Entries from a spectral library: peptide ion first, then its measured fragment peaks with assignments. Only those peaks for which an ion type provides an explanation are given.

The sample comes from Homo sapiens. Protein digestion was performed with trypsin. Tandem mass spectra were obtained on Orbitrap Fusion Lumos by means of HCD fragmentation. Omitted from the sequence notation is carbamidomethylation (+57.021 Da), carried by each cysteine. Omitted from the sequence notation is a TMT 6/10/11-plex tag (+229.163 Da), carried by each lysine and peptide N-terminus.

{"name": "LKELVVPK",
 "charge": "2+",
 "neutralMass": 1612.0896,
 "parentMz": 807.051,
 "mzs": [230.170, 315.260, 343.255, 376.276, 471.825, 473.329, 521.358, 570.891, 572.398, 635.932, 671.465, 700.513, 784.550, 829.557, 913.597, 914.648, 942.640, 1013.712, 1041.708, 1112.784, 1140.777],
 "intensities": [491, 37, 95, 118, 48, 1000, 169, 137, 192, 116, 58, 107, 66, 212, 65, 57, 347, 127, 610, 80, 761],
 "annotation": ["cleaved tag", "a1+", "b1+", "y1+", "b4++", "y2+", "b5++", "b6++", "y3+", "y7++", "y4+", "b2+", "y5+", "b3+", "y6+", "a4+", "b4+", "a5+", "b5+", "a6+", "b6+"]}
Match probability: 0.99

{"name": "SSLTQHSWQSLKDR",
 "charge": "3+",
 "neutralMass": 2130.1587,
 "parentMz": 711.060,
 "mzs": [110.071, 159.091, 175.118, 230.169, 290.145, 317.201, 485.763, 618.368, 705.391, 728.416, 746.426, 847.515, 970.508, 979.023, 979.524],
 "intensities": [770, 159, 1000, 860, 191, 200, 329, 280, 379, 226, 653, 257, 199, 317, 694],
 "annotation": ["imm(H)", "imm(W)", "y1+", "cleaved tag", "y2+", "b1+", "b7++", "b4+", "prec-NH3+++", "b5-H2O+", "b5+", "y5+", "b7+", "b13++", "b13++ iso1"]}
Match probability: 0.99